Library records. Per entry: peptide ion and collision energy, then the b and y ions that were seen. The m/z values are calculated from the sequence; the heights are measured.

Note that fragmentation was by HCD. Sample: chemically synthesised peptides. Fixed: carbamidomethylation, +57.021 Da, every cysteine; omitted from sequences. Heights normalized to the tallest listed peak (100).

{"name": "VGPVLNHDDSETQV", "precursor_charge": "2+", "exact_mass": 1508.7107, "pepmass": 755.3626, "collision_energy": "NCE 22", "mz": [246.145,254.150,347.193,353.218,466.302,476.235,563.267,580.345,582.270,632.794,677.318,696.823,705.828,717.404,832.431,930.380,947.458,1034.490,1044.423,1157.507,1163.533,1264.580,1392.639], "int": [24,2,19,4,6,2,3,1,14,23,17,100,8,3,2,2,5,5,5,5,26,26,1], "annotation": ["y2","b3","y3","b4","b5","y4","y5","b6","b11++","b12++","y12++","b13++","y13++","b7","b8","y8","b9","b10","y9","y10","b11","b12","b13"]}

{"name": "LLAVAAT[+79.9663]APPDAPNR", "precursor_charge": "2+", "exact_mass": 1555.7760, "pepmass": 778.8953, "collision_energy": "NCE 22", "mz": [175.119,227.175,298.213,386.215,397.281,457.252,468.318,539.355,572.279,580.758,630.293,665.811,669.331,720.369,766.384,791.406,837.421,888.459,1018.435,1089.472,1100.539,1160.510,1171.576,1259.578,1330.615], "int": [1,4,11,13,10,9,8,7,2,2,10,8,7,3,100,18,14,3,9,15,3,20,3,2,3], "annotation": ["y1","b2","b3","y3","b4","y4","b5","b6","y5","y11++","y12++","y13++","y6","b7","y7","b8","y8","b9","y9","y10","b11","y11","b12","y12","y13"]}

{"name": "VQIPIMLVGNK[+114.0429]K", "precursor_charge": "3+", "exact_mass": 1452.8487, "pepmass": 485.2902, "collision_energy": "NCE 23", "mz": [147.113,228.134,280.661,330.195,341.218,386.737,389.251,438.271,452.258,503.294,551.355,557.326,560.315,613.868,659.383,677.897,682.396,772.468,795.480,903.508,1113.645], "int": [2,32,2,23,19,12,2,6,6,11,30,46,100,58,52,6,57,20,39,5,2], "annotation": ["y1","b2","y4++","y5++","b3","y6++","y2","b4","y7++","y3","b5","y9++","y4","y10++","y5","y11++","b6","y6","b7","y7","y9"]}

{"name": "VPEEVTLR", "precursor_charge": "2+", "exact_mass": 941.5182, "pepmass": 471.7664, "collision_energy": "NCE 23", "mz": [197.128,326.171,389.251,422.232,455.214,488.319,617.362,746.404,843.457], "int": [4,1,2,100,1,2,4,11,7], "annotation": ["b2","b3","y3","y7++","b4","y4","y5","y6","y7"]}

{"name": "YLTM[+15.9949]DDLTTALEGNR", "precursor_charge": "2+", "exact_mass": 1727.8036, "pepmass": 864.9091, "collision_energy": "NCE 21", "mz": [277.155,346.183,475.226,588.310,659.347,726.835,760.395,861.442,1089.553,1204.580], "int": [14,29,29,29,29,100,29,43,14,29], "annotation": ["b2","y3","y4","y5","y6","y13++","y7","y8","y10","y11"]}

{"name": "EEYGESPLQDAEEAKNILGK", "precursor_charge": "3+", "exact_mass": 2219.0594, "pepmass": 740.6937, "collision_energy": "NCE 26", "mz": [204.134,259.092,317.218,422.156,430.302,479.177,536.803,544.345,594.317,608.220,658.346,672.440,714.888,743.477,763.415,806.931,871.452,899.963,981.494,1001.563,1072.600,1187.627], "int": [8,28,5,3,2,2,2,3,6,2,8,2,4,3,82,100,21,68,52,3,3,4], "annotation": ["y2","b2","y3","b3","y4","b4","y10++","y5","y11++","b5","y12++","y6","y13++","y7","y14++","y15++","y16++","y17++","y18++","y9","y10","y11"]}

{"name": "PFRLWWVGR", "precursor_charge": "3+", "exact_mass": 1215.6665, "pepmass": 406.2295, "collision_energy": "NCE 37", "mz": [175.119,201.118,232.140,245.128,331.209,350.700,401.230,486.780,514.314,517.288,560.314,700.393,703.367,816.452], "int": [100,9,50,8,74,3,39,11,14,51,64,9,28,32], "annotation": ["y1","b3++","y2","b2","y3","b5++","b3","y7++","b4","y4","y8++","b5","y5","y6"]}

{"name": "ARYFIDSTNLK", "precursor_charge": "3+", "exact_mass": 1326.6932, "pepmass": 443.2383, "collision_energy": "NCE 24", "mz": [147.113,228.146,260.197,269.642,281.663,326.184,339.177,374.240,383.698,391.209,395.719,475.287,538.277,562.320,651.361,677.346,766.388,790.430], "int": [2,3,2,2,2,2,3,5,3,7,1,10,100,31,14,74,4,3], "annotation": ["y1","b2","y2","b4++","y5++","b5++","y6++","y3","b6++","b3","y7++","y4","b4","y5","b5","y6","b6","y7"]}